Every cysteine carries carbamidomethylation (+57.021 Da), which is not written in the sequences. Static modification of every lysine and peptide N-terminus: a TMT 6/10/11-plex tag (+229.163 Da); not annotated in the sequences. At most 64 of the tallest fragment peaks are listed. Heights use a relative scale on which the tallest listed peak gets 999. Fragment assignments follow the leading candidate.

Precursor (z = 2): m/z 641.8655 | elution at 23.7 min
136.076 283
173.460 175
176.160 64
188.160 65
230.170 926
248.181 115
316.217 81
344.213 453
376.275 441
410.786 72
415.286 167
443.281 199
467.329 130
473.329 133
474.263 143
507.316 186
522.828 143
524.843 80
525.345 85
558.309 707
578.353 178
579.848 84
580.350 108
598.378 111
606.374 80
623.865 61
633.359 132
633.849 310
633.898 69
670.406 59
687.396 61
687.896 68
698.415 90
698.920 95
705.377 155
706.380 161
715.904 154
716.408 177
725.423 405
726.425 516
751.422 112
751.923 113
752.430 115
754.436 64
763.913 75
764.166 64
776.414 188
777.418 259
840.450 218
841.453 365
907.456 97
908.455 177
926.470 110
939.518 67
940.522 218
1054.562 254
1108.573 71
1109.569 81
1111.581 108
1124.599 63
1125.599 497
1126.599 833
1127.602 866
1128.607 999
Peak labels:
m/z 230.170: cleaved tag
m/z 316.217: a1
m/z 344.213: b1
m/z 376.275: y1
m/z 415.286: a2
m/z 443.281: b2
m/z 507.316: y2
m/z 558.309: b3
m/z 578.353: y3
m/z 705.377: b4
m/z 725.423: y4
m/z 776.414: b5
m/z 840.450: y5
m/z 907.456: b6
m/z 939.518: y6
Proposed sequence: NVN[Deamidated]FAMK [0.99]
Mods: deamidation on N3 | Share of listed intensity explained: 33% | Backbone bonds with an ion: 6 of 6 | Taxon: Homo sapiens | Neutral mass: 1281.716 Da | Order not shown by the fragments: none

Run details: Origin (species): Homo sapiens. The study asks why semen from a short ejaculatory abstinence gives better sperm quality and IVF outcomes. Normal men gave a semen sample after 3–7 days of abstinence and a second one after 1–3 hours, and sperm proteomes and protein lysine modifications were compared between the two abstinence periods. Recorded for this sample: material: sperm from semen; clinical group: normal. The protease used was trypsin. Note that the data were acquired on Orbitrap Fusion with HCD fragmentation.